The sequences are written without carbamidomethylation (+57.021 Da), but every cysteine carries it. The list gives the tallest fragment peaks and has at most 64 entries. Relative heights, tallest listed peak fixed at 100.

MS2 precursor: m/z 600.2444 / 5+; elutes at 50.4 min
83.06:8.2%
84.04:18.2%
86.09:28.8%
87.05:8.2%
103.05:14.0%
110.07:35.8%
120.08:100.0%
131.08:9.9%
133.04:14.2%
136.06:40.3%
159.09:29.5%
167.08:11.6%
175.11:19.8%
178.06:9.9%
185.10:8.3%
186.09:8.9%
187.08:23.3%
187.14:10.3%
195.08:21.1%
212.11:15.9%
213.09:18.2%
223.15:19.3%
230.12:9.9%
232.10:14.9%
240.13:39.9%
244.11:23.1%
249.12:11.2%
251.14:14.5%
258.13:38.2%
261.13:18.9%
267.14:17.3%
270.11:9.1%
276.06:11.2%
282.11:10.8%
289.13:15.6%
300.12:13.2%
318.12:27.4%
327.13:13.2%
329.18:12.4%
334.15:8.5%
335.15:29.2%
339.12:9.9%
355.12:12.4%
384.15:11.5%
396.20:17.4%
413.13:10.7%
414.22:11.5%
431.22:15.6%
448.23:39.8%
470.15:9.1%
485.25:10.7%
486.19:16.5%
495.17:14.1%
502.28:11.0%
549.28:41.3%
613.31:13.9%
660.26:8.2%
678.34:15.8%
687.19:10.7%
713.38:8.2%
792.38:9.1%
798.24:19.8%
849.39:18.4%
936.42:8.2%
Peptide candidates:
1) ASVAWFFEGCGHCDYCNSGNETLCR, probability 90%
Error: +4.0 ppm; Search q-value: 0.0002; Observed mass: 2996.186 Da; Residues whose order the peaks leave open: A1-A4, W5-N17
Ion assignments: 175.11 [y1], 240.13 [b3-H2O], 318.12 [y2-NH3], 329.18 [b4], 335.15 [y2], 355.12 [internal CGH], 413.13 [internal HCD], 431.22 [y3-NH3], 448.23 [y3], 470.15 [internal GHCD], 549.28 [y4], 678.34 [y5], 792.38 [y6], 849.39 [y7], 936.42 [y8]

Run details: Cleaved with trypsin.